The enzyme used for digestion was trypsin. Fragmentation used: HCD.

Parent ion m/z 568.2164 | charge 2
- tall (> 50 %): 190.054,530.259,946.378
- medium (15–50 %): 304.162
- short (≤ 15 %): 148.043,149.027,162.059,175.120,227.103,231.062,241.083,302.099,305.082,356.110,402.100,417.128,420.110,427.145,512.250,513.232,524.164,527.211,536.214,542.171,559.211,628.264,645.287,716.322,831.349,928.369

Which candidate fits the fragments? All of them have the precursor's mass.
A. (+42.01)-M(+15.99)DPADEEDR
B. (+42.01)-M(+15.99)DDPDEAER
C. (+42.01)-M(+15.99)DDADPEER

C, namely (+42.01)-M(+15.99)DDADPEER. b and y ions with a match: 5 for A, 8 for B and 10 for C.

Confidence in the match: almost certain
Labelled peaks:
162.059	a1
175.120	y1
190.054	b1
227.103	internal PE
231.062	internal DD
241.083	b2-CH4SO
302.099	internal DDA
304.162	y2
305.082	b2
356.110	b3-CH4SO
402.100	b3-H2O
417.128	internal DDAD
420.110	b3
427.145	b4-CH4SO
512.250	y4-H2O
513.232	y4-NH3
530.259	y4
536.214	parent-CH4SO++
542.171	b5-CH4SO
559.211	parent-H2O++
628.264	y5-NH3
645.287	y5
716.322	y6
831.349	y7
928.369	y8-H2O
946.378	y8